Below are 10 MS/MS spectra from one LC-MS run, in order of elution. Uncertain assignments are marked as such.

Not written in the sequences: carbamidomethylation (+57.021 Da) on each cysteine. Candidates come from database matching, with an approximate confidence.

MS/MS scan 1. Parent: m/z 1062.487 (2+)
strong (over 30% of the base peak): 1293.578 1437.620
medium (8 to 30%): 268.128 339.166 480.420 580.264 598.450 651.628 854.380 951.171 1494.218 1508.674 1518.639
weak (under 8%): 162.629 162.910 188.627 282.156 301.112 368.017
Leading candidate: no confident match

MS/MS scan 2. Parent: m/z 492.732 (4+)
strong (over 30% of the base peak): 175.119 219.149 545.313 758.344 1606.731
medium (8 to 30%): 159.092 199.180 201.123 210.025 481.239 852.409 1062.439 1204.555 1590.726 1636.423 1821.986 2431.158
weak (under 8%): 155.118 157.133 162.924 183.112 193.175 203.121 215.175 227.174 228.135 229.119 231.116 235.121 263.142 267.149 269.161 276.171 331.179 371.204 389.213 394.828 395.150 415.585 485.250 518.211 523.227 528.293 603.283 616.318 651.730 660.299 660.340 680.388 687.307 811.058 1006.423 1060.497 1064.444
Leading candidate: VFDMRDWTQEDVRDR
Chance of being right: 85%
Close rivals: another sequence or form 15%
Calculated monoisotopic mass: 1966.8956 Da | Cleavages seen: 6 of 14
Fragment ions: 545.31 is y4+ | 1606.73 is y12+ | 175.12 is y1+ | 219.15 is a2+ | 159.09 is immonium W | 1204.56 is y9+ | 660.34 is y5+ | 371.20 is DVR internal | 660.30 is y10++

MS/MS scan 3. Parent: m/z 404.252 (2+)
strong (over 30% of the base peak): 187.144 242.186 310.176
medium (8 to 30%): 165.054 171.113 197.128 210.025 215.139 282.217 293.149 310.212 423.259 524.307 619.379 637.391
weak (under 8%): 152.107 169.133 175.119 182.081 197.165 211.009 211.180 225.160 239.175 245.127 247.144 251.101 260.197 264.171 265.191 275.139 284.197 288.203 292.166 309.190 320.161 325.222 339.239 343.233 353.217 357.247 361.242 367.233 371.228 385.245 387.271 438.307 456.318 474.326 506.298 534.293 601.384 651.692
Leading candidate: VALTLYK
Chance of being right: 65%
Close rivals: another sequence or form 35%
Fragment ions: 310.18 is y2+ | 187.14 is LT-CO internal | 171.11 is b2+ | 197.13 is LT-H2O internal | 524.31 is y4+ | 293.15 is y2-NH3+ | 637.39 is y5+ | 215.14 is LT internal | 423.26 is y3+ | 619.38 is y5-H2O+ | 367.23 is b4-H2O+ | 292.17 is y2-H2O+ | 506.30 is y4-H2O+ | 385.25 is b4+ | 284.20 is b3+ | 357.25 is a4+

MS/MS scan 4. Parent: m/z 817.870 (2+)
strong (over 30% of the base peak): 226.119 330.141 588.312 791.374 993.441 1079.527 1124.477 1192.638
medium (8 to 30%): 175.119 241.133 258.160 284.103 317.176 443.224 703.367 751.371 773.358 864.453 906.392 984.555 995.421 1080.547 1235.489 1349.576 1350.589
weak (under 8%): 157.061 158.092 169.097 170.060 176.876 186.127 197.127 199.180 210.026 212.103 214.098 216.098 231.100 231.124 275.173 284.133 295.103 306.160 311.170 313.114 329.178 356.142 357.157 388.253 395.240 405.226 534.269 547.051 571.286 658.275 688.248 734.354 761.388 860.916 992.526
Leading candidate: WVPQMSDQEEVMR
Chance of being right: 98%
Calculated monoisotopic mass: 1633.7229 Da | Cleavages seen: 9 of 12
Fragment ions: 1124.48 is y9+ | 791.37 is y6+ | 993.44 is y8+ | 1350.59 is y11+ M+1 | 1349.58 is y11+ | 175.12 is y1+ | 258.16 is a2+ | 1235.49 is y10-NH3+ | 773.36 is y6-H2O+ | 906.39 is y7+ | 534.27 is y4+ | 405.23 is y3+ | 357.16 is PQM internal | 158.09 is y1-NH3+ | 306.16 is y2+
Another precursor seems to contribute: NSQLISQLYPTQSR, 2+, precursor 817.93. Ions: 330.14 is b3+ | 443.22 is b4+ | 588.31 is y5+ | 751.37 is y6+ | 864.45 is y7+ | 1192.64 is y10+

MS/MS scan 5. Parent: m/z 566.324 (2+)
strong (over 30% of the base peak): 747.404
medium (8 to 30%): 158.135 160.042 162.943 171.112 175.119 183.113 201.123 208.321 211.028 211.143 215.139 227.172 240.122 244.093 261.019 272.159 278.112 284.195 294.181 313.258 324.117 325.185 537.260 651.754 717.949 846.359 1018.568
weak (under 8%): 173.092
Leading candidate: LGITPLNEFK
Chance of being right: 90%
Calculated monoisotopic mass: 1130.6336 Da | Cleavages seen: 6 of 9
Fragment ions: 747.40 is y6+ | 1018.57 is y9+ | 325.19 is PLN internal | 537.26 is y4+ | 294.18 is y2+ | 272.16 is GIT internal | 171.11 is b2+ | 284.20 is b3+

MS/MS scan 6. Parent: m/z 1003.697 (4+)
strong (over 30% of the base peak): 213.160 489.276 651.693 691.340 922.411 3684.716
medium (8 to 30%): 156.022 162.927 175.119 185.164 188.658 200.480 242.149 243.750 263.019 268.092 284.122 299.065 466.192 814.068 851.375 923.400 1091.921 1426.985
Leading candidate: IVLQPGEAMFLGANEPHAYLSGDCVECMACSDNTVR
Chance of being right: 60%
Close rivals: another sequence or form 40%
Fragment ions: 922.41 is y8+ | 213.16 is b2+ | 489.28 is y4+ | 691.34 is y6+ | 851.38 is y7+ | 175.12 is y1+ | 242.15 is LQ internal | 185.16 is a2+ | 284.12 is PGE internal

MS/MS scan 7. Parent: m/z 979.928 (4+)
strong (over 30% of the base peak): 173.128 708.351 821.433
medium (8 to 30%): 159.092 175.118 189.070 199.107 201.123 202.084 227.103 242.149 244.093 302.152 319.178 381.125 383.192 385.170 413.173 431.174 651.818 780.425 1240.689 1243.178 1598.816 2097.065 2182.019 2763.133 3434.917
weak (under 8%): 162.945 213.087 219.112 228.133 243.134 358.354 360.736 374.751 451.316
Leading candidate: no reliable match

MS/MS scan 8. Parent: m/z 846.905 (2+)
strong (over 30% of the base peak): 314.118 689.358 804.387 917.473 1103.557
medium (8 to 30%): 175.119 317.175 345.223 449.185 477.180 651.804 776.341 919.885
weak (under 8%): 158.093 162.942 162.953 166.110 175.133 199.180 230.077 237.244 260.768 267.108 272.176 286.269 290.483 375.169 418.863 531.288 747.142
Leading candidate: unknown

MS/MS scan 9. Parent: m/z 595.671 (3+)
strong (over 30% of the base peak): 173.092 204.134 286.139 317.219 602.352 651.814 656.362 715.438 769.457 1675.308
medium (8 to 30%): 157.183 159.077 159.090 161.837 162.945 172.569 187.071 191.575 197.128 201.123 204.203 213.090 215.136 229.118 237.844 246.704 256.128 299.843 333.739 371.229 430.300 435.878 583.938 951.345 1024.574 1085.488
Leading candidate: unknown

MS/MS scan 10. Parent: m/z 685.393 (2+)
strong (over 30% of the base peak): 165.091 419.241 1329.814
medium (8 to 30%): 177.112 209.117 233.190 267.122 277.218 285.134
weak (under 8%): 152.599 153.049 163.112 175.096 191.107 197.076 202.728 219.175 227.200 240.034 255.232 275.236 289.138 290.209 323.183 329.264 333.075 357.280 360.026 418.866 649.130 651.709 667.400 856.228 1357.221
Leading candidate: unassigned

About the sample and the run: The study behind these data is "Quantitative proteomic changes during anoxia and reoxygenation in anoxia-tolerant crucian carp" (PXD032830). Recorded for this sample: organism: Carassius carassius. The sample was digested using trypsin. MS instrument: Q Exactive.